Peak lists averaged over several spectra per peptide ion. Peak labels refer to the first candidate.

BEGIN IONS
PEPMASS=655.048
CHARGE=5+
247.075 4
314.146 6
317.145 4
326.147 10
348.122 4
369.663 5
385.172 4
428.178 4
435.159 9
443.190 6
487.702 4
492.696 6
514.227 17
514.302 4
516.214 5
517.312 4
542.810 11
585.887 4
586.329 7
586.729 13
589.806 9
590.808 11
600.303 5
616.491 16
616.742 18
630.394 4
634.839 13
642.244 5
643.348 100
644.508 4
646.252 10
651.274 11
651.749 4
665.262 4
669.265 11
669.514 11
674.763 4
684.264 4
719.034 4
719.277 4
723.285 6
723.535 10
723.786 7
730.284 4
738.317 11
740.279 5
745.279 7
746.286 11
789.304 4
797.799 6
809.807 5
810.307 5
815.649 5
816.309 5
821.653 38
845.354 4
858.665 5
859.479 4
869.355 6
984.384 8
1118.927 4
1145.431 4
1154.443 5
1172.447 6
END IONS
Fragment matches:
mz,ion
314.146,y3 +SAH
443.190,y4 +E
514.227,y5 +A
326.147,y6^2+ +H
738.317,y7 +S
369.663,y7^2+
869.355,y8 +M
984.384,y9 +D
492.696,y9^2+
1172.447,y11 +GM
586.729,y11^2+
745.279,y14^2+ +GME
809.807,y15^2+ +E
247.075,b2 +DM
348.122,b3 +T
317.145,y6-H2O^2+
1154.443,y11-H2O
642.244,y12-H2O^2+
684.264,b6-H2O
810.307,y15^2+ 13C
Sequences that fit:
#1 DMTQPEGEHSAHEGM[+15.9949]EGMEGMDMSHAESAH | medium, 80%

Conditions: The sample derives from Escherichia coli. Note that fragmentation was by HCD.